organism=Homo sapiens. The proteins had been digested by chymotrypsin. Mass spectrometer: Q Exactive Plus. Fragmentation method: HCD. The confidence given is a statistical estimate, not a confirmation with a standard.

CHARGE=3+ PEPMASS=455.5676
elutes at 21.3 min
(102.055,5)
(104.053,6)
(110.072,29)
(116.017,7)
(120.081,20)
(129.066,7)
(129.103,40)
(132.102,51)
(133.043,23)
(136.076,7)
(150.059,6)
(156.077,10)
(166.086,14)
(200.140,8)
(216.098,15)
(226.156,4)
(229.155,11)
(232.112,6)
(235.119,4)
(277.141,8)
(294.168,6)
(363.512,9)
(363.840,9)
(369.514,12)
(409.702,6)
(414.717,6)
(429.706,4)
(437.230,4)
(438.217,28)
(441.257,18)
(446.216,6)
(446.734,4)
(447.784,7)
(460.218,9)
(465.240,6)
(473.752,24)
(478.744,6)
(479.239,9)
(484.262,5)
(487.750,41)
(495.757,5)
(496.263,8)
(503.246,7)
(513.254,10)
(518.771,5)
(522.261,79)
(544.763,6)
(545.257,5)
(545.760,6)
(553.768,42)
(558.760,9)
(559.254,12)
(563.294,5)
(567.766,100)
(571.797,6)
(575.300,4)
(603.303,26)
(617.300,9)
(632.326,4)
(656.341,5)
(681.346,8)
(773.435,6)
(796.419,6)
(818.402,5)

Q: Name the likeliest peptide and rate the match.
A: TNTAHRHGVC(+57.02)VL
How sure: secure
Competing matches: none in contention

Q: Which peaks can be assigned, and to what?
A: b10++ = 567.77, y1 = 132.10, b9++ = 487.75, imm(H) = 110.07, b8++ = 438.22, imm(C(cam)) = 133.04, b2 = 216.10, b10-NH3++ = 559.25, b10-H2O++ = 558.76, b11++ = 617.30, b9-NH3++ = 479.24, b6 = 681.35, b9-H2O++ = 478.74, b7++ = 409.70, b7 = 818.40, y10++ = 575.30, y11++ = 632.33, b8-NH3++ = 429.71

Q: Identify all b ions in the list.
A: b2, b6, b7, b8, b9, b10 and b11.

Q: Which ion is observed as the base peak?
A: The peak at m/z 567.766 is assigned to b10++, which represents the first 10 residues (TNTAHRHGVC), charge 2+.

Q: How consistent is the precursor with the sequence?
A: Calculated m/z: 455.5666; error: +2.2 ppm.